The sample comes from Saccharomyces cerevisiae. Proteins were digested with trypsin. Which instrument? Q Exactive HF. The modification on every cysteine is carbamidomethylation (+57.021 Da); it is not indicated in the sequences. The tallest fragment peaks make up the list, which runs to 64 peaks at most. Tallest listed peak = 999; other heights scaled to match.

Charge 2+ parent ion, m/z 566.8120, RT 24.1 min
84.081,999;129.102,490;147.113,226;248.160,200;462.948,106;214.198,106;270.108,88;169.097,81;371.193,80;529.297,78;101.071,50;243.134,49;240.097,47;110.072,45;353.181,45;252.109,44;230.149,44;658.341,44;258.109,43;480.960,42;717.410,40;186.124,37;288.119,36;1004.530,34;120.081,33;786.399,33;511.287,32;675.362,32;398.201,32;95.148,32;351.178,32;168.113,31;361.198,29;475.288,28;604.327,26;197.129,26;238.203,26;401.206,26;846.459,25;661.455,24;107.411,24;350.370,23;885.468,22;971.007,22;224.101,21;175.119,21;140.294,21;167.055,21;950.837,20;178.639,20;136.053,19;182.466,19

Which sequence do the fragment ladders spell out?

Converting the precursor at m/z 566.8120 (2+) to neutral mass gives 1131.609 Da.

y ladder, read from the C-terminal end, beginning with water plus a proton (19.018):
y1 147.113: +128.095 = K
y2 248.160: +101.047 = T
y4 475.288: +227.128 = a mass that would fit A + R, or L/I + N, or Q + V
y5 604.327: +129.039 = E
y6 717.410: +113.083 = L/I
y7 846.459: +129.049 = E
y9 1004.530: +158.071 = a mass that would fit A + S, or G + T
What is left from the last y ion to MH+: 128.09 = K

With a proton (1.007) as the starting point, the b ladder from the N-terminus reads:
b2 186.124: +185.117 = a mass that would fit G + K
b ion 529.297: +343.173 = a stretch of undetermined residues
b ion 658.341: +129.044 = E
b ion 786.399: +128.058 = Q
b ion 885.468: +99.069 = V
From the last b ion up to MH+ less water: 229.14 = a mass that would fit K + T

b 186.124 plus y 1004.530 differs from the neutral mass plus two protons by 57.03 = G
b 186.124 plus y 846.459 differs from the neutral mass plus two protons by 101.04 = T

The matching sequence is KGTEIEQVTK, which has a calculated mass of 1131.614 Da. These steps cannot tell L from I.

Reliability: 0.99
Assigned peaks: 147.11 [y1] | 248.16 [y2] | 475.29 [y4] | 604.33 [y5] | 717.41 [y6] | 846.46 [y7] | 1004.53 [y9] | 186.12 [b2] | 529.30 [b5] | 658.34 [b6] | 786.40 [b7] | 885.47 [b8] | 129.10 [y1-H2O] | 230.15 [y2-H2O] | 168.11 [b2-H2O] | 169.10 [b2-NH3] | 398.20 [b4-H2O] | 511.29 [b5-H2O] | 270.11 [int GTE-H2O] | 288.12 [int GTE] | 353.18 [int IEQ-H2O] | 371.19 [int IEQ] | 401.21 [int GTEI] | 84.08 [K-NH3 immonium] | 101.07 [Q immonium]